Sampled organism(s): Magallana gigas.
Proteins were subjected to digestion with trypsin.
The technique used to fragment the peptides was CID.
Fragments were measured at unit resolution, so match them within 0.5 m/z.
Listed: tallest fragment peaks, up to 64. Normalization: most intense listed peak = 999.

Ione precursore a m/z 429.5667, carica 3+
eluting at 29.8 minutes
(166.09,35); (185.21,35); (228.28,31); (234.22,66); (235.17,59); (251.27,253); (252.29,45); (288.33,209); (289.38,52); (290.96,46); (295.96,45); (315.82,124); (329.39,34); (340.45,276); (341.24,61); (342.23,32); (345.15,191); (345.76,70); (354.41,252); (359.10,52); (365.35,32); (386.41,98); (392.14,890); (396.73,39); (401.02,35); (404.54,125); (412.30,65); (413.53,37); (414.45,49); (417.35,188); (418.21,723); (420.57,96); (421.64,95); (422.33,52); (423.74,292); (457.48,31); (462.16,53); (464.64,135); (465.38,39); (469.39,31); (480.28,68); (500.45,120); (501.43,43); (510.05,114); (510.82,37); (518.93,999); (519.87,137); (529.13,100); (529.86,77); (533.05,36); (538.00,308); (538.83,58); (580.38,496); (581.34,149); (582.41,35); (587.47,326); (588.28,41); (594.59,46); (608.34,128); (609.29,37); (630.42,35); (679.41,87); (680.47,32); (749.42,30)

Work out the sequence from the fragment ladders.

Precursor m/z = 429.5667, charge = 3+, neutral mass = 1285.678 Da.

y-ion series, C-terminus onward, starting at 19.018 (water plus a proton):
y2 288.33: +269.31 = a gap that may be L/I + R (this step gives no order)
y3 417.35: +129.02 = E
y4 580.38: +163.03 = Y
y5 679.41: +99.03 = V
MH+ - last y ion: 607.28 = a gap, left open

In the b series, reading runs from the N-terminus and begins at a proton (1.007):
b2 251.27: +250.26 = a gap that may be H + L/I, or S + Y (this step gives no order)
b3 365.35: +114.08 = N
b4 480.28: +114.93 = D
b5 608.34: +128.06 = K/Q

These steps get as far as [gap 250.26]ND(K/Q)VYE[gap 269.31], leaving the gaps open.

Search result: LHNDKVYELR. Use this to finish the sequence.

250.26 = LH (calculated 250.143)
269.31 = LR (calculated 269.185)
The peptide's calculated mass is 1285.678 Da.

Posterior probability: 99%
Identified fragments: [(288.33, "y2"), (417.35, "y3"), (580.38, "y4"), (679.41, "y5"), (340.45, "y5²⁺"), (404.54, "y6²⁺"), (518.93, "y8²⁺"), (587.47, "y9²⁺"), (392.14, "y9³⁺"), (251.27, "b2"), (365.35, "b3"), (480.28, "b4"), (608.34, "b5"), (354.41, "b6²⁺"), (500.45, "b8²⁺"), (510.05, "y8-H2O²⁺"), (423.74, "prec-H2O³⁺"), (581.34, "y4 iso1"), (609.29, "b5 iso1"), (680.47, "y5 iso1")]